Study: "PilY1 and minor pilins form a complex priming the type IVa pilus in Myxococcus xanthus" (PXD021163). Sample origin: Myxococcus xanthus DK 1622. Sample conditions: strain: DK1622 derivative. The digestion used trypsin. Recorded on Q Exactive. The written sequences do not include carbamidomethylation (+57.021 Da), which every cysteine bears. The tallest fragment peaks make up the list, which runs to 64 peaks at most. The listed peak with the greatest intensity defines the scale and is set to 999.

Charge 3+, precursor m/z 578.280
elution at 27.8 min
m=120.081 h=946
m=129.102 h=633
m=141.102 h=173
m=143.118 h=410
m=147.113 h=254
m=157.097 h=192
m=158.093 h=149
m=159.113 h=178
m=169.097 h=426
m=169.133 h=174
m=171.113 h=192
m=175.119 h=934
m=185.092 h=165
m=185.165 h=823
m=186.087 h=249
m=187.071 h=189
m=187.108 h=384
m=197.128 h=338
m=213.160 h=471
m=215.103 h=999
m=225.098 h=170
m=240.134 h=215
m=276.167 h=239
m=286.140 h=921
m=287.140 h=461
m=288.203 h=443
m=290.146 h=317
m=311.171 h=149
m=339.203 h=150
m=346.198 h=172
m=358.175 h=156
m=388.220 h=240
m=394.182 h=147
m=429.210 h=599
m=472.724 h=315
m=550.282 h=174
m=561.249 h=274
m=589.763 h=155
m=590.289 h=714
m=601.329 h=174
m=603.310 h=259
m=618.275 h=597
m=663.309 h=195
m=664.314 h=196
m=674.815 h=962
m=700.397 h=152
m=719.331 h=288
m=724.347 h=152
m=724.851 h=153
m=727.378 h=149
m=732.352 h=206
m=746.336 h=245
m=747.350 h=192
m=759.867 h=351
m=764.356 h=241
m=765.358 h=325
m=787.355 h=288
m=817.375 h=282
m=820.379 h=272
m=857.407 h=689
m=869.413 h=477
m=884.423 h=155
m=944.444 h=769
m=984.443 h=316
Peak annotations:
b2 215.103
y12(2+) 674.815
y1 175.119
b3 286.140
y11(2+) 618.275
y7 869.413
a2 187.108
y14(2+) 759.867
y2 290.146
y8 984.443
y15(2+) 817.375
y9(2+) 561.249
y5 603.310
y6 732.352
y10(2+) 589.763
y13(2+) 13C 724.851
y13(2+) 724.347
y1-NH3 158.093
Proposed sequence: VDAVLGGHDHEALEDR
Probability: 99%
Formula: C72H113N23O27
Share of listed intensity explained: 35%
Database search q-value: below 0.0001
From protein: 5`-nucleotidase (MXAN_5361, Q1D1G2)
Residues: 240-255
Organism: Myxococcus xanthus
Observed mass: 1731.818 Da